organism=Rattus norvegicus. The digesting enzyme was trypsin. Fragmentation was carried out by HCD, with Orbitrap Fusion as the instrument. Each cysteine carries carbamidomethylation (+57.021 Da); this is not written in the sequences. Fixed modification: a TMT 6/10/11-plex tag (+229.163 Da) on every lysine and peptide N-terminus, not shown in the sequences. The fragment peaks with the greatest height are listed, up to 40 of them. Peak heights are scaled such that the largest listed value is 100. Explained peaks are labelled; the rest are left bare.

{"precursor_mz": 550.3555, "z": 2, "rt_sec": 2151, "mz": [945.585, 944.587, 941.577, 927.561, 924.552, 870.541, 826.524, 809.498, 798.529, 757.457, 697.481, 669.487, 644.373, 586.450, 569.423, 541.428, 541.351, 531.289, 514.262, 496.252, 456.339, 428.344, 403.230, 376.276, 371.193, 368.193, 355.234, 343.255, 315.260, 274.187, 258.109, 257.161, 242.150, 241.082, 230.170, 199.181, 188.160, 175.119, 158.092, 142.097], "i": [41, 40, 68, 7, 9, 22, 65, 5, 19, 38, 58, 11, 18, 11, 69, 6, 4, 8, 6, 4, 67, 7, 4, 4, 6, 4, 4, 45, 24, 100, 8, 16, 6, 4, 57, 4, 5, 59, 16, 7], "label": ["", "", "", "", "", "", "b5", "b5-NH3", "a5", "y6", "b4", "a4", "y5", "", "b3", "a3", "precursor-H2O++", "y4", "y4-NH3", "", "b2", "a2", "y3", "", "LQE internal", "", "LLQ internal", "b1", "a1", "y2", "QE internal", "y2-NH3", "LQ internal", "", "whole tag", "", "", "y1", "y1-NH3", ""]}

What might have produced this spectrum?
LLLQEVR
Chance of being right: 0.99